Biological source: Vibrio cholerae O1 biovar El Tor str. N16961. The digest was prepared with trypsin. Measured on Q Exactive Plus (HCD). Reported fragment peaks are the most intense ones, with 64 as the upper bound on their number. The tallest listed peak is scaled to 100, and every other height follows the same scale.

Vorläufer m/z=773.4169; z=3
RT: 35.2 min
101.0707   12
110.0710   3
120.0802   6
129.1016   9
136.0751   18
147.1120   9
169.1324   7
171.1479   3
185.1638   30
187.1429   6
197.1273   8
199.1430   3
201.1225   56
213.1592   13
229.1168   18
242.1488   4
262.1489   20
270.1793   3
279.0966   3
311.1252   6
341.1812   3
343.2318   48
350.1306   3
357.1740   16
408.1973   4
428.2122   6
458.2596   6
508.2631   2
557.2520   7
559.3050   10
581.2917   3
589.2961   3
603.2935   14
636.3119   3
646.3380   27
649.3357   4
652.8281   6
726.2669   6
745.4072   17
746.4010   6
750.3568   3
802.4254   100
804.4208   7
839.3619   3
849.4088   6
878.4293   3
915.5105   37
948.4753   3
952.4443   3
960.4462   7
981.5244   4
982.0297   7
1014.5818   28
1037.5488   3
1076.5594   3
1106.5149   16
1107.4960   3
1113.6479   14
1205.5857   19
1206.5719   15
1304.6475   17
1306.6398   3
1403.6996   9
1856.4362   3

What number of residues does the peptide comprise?
22 residues long.

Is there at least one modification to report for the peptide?
No, none.

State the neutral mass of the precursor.
2317.229 Da, found by subtracting 1.00728 from the m/z and multiplying the difference by 3.

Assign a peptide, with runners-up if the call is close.
DIQAELQGHNVVVLGVSTDPVK
Reliability: secure, 99%

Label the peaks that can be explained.
101.0707 = Imm-Q | 110.0710 = Imm-H | 129.1016 = y1-18 | 147.1120 = y1 | 169.1324 = int PV-28 | 171.1479 = int VV-28 | 185.1638 = int VL-28 | 197.1273 = int PV | 199.1430 = int VV | 201.1225 = a2 | 213.1592 = int VL | 229.1168 = b2 | 242.1488 = int IQ | 270.1793 = int VLG | 343.2318 = y3 | 357.1740 = b3 | 408.1973 = int GHNV | 428.2122 = b4 | 458.2596 = y4 | 557.2520 = b5 | 559.3050 = y5 | 603.2935 = b11(2+) | 646.3380 = y6 | 652.8281 = b12(2+) | 745.4072 = y7 | 802.4254 = y8 | 915.5105 = y9 | 981.5244 = y19(2+) | 982.0297 = y19(2+)+i | 1014.5818 = y10 | 1106.5149 = b10 | 1113.6479 = y11 | 1205.5857 = b11 | 1304.6475 = b12

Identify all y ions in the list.
y1, y3, y4, y5, y6, y7, y8, y9, y10, y11 and y19.

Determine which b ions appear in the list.
b2, b3, b4, b5, b10, b11 and b12.

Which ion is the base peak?
m/z 802.4254 = y8; the last 8 residues (GVSTDPVK), charge 1+.